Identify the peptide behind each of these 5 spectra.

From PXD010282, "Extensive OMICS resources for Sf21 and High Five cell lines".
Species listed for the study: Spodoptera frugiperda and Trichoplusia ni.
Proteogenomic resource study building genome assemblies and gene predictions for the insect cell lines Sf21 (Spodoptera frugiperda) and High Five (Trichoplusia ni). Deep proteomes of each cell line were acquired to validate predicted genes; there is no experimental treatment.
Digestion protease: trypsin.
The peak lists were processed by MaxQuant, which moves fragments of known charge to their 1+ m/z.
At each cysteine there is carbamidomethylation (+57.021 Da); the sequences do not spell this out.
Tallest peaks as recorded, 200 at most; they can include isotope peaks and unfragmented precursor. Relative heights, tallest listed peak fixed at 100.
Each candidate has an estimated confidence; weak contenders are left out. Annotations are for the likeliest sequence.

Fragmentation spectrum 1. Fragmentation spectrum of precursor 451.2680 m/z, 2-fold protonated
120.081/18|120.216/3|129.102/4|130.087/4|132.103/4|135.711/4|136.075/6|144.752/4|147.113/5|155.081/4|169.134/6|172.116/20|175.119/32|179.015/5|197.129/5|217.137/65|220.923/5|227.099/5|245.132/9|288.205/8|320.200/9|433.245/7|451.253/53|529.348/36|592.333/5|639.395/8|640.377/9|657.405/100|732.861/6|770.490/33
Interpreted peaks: 175.119 [y1 +R], 288.205 [y2 +L], 529.348 [y4 +QI], 657.405 [y5 +Q], 770.490 [y6 +L], 245.132 [b2 +ML], 640.377 [y5-NH3], 217.137 [a2]
Likeliest peptide: MLQQILR (confidence 0.95)
PTMs: none; Observed mass: 900.521 Da

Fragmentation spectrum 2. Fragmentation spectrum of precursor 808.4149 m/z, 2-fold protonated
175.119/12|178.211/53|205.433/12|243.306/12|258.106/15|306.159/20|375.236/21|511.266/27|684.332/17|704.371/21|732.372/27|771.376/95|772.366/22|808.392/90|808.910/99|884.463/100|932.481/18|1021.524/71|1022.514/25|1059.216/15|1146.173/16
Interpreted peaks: 175.119 [y1 +R], 375.236 [y3 +LS], 684.332 [y6 +GHD], 771.376 [y7 +S], 884.463 [y8 +L], 1021.524 [y9 +H], 511.266 [y9++], 732.372 [b6], 932.481 [b8 +LS], 704.371 [a6]
Likeliest peptide: [-17.0265]-QLIEQHLSGHDLSR (confidence 0.90)
PTMs: cyclisation to pyroglutamate on the N-terminus; Protein: RNA cytidine acetyltransferase (LOC113500035, A0A7E5W744); Species: Trichoplusia ni; Observed mass: 1614.815 Da

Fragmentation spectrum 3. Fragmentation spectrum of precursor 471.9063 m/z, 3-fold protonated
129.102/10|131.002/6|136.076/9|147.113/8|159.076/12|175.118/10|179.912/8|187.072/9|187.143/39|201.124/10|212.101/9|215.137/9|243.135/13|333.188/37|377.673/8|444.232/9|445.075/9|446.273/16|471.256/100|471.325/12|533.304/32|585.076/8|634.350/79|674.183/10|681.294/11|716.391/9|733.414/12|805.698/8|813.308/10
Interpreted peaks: 175.118 [y1 +R], 333.188 [y3 +AS], 446.273 [y4 +L], 533.304 [y5 +S], 634.350 [y6 +T], 733.414 [y7 +V], 187.072 [b2 +DA], 681.294 [b6], 716.391 [y7-NH3], 159.076 [a2], 201.124 [VT internal], 136.076 [immonium Y]
Likeliest peptide: DAAM[+15.9949]YLVTSLASR (confidence 0.99)
PTMs: oxidation on M4; Observed mass: 1412.697 Da

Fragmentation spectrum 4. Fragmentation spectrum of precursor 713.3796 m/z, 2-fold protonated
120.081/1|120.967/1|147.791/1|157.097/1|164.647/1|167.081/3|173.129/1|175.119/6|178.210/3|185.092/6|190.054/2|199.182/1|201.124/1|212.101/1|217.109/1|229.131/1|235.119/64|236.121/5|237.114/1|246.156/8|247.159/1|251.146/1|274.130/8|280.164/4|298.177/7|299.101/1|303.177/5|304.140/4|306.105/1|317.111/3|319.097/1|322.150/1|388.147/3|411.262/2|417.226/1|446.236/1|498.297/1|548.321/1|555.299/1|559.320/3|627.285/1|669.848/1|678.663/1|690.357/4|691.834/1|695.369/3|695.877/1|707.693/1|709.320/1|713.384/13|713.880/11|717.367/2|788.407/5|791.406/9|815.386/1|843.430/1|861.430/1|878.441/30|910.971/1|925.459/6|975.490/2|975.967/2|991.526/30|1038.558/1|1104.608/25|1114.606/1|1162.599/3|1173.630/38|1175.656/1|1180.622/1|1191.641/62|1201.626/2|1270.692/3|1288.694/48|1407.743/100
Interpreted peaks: 175.119 [y1 +R], 246.156 [y2 +A], 446.236 [y4 +AE], 559.320 [y5 +I], 690.357 [y6 +M], 791.406 [y7 +T], 878.441 [y8 +S], 991.526 [y9 +L], 1104.608 [y10 +I], 1191.641 [y11 +S], 1288.694 [y12 +P], 235.119 [b2 +HP], 322.150 [b3 +S], 548.321 [b5 +IL], 229.131 [y2-NH3], 1173.630 [y11-H2O], 1270.692 [y12-H2O], 217.109 [b2-H2O], 304.140 [b3-H2O], 417.226 [b4-H2O], 1162.599 [b11-H2O], 713.384 [p++], 157.097 [PS-CO internal], 167.081 [PS-H2O internal], 173.129 [SI-CO internal], 185.092 [PS internal], 201.124 [SI internal], 280.164 [PSI-H2O internal], 298.177 [PSI internal], 411.262 [PSIL internal], 236.121 [b2 isotope], 247.159 [y2 isotope], 713.880 [p++ isotope]
Likeliest peptide: HPSILSTMIAEAR (confidence 0.99)
PTMs: none; Observed mass: 1424.745 Da

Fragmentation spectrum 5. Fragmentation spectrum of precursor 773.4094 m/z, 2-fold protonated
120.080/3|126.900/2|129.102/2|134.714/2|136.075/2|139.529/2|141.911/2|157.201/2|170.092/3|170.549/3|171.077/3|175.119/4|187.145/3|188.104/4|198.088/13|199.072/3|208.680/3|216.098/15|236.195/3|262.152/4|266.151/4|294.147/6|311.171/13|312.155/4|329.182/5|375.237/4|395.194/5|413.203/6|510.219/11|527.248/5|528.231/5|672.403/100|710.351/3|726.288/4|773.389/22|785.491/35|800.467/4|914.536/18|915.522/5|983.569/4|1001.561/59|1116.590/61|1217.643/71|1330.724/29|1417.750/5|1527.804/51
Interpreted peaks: 175.119 [y1 +R], 262.152 [y2 +S], 375.237 [y3 +L], 672.403 [y6 +PSL], 785.491 [y7 +L], 914.536 [y8 +E], 1001.561 [y9 +S], 1116.590 [y10 +D], 1217.643 [y11 +T], 1330.724 [y12 +L], 1417.750 [y13 +S], 216.098 [b2 +QS], 329.182 [b3 +L], 198.088 [b2-H2O], 199.072 [b2-NH3], 311.171 [b3-H2O], 312.155 [b3-NH3], 413.203 [b4-NH3], 527.248 [b5-H2O], 528.231 [b5-NH3], 188.104 [a2]
Likeliest peptide: QSLTDSELPSLLSR (confidence 0.99)
PTMs: none; Observed mass: 1544.804 Da